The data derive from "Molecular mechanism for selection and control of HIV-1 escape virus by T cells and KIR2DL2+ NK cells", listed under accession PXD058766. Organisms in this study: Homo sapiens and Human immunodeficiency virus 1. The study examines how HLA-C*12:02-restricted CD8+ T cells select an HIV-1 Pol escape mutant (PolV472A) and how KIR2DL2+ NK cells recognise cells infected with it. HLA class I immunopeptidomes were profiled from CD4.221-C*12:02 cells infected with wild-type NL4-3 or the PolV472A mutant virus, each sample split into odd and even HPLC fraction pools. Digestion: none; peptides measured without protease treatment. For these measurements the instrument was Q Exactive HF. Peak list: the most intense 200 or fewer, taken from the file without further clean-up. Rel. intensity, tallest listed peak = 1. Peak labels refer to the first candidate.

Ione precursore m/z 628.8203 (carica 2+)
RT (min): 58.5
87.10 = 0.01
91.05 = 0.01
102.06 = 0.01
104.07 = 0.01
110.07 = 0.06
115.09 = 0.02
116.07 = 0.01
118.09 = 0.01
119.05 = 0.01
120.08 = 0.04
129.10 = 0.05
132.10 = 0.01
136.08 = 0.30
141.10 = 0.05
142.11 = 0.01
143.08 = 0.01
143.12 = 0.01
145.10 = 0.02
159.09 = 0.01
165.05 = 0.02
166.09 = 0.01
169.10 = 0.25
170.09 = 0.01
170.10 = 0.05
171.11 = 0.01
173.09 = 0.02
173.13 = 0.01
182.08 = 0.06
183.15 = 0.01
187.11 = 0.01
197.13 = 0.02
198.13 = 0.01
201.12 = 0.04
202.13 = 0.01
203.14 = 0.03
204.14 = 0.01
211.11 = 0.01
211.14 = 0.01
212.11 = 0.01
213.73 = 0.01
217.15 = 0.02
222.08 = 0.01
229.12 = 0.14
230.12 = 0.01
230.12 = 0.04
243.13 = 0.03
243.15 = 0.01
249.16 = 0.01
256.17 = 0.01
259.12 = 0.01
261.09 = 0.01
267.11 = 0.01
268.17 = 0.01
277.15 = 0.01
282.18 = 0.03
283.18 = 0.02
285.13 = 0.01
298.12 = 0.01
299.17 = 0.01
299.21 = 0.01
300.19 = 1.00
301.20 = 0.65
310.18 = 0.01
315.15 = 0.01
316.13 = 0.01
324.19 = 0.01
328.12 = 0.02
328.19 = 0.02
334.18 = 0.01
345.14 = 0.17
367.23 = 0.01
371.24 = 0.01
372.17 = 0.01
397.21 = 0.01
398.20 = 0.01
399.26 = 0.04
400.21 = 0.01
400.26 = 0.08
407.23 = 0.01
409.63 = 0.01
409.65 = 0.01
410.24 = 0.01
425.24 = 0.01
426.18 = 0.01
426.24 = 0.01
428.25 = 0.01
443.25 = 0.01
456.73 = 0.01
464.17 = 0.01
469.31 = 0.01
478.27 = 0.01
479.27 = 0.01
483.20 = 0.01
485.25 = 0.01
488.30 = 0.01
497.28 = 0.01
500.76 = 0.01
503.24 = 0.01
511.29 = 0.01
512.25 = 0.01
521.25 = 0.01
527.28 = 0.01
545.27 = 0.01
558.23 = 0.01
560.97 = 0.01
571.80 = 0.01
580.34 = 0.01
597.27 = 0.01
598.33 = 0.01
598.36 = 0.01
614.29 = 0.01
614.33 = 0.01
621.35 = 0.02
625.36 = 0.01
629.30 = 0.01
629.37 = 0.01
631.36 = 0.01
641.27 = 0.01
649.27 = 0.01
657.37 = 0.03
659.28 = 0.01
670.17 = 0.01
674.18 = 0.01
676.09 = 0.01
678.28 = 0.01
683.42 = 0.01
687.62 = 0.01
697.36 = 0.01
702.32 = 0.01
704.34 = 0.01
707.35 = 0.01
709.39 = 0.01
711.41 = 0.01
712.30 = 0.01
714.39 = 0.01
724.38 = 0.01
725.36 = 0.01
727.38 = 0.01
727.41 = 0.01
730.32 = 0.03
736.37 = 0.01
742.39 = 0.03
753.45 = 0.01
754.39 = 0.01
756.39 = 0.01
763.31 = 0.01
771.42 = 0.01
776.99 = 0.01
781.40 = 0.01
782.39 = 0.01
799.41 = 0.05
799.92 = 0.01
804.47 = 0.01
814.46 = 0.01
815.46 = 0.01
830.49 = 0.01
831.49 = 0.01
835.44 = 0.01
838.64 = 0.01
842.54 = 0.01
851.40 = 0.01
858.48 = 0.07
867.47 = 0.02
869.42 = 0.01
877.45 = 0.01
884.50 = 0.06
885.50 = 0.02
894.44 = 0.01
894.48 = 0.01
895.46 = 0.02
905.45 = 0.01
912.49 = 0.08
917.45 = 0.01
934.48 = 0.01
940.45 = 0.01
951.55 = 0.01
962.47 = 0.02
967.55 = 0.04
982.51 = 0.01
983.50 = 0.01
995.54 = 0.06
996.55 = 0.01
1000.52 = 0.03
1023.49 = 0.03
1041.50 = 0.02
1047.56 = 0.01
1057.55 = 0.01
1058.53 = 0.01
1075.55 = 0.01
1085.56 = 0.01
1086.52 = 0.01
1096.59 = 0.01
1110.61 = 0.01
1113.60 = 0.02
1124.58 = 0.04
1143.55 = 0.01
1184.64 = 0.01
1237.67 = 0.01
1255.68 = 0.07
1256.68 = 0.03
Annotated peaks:
182.08: y1
345.14: y2
1086.52: y8
1143.55: y9
171.11: b2
299.21: b3
428.25: b4
614.33: b5
742.39: b6
799.41: b7
400.21: b7++
912.49: b8
1075.55: b9
282.18: b3-NH3
410.24: b4-H2O
724.38: b6-H2O
725.36: b6-NH3
781.40: b7-H2O
782.39: b7-NH3
894.48: b8-H2O
895.46: b8-NH3
1057.55: b9-H2O
1058.53: b9-NH3
143.12: a2
714.39: a6
771.42: a7
884.50: a8
1047.56: a9
299.17: int. QGI
334.18: int. GIY
372.17: int. WQG
485.25: int. WQGI
102.06: E immonium
136.08: Y immonium
159.09: W immonium
Best hit: IGKEWQGIYY (0.99)
Molecular formula: C61H85N13O16
Theoretical neutral mass: 1255.6237 Da
Precursor error: +1.8 ppm
Matched intensity: 21%
Bond coverage: 9 of 9
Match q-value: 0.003
Taxon: Homo sapiens
Measured neutral mass: 1255.626 Da
Residues whose order the peaks leave open: none
Further peaks fit a co-eluting peptide: AAIDARIFHEL (2+), giving y1 132.10, b2 143.08, b3 256.17, y3 398.20, y4 545.27, b6 598.33, b7 711.41, y6 814.46, b8 858.48, y7 885.50, b9 995.54, y8 1000.52, y9 1113.60, b10 1124.58, y10 1184.64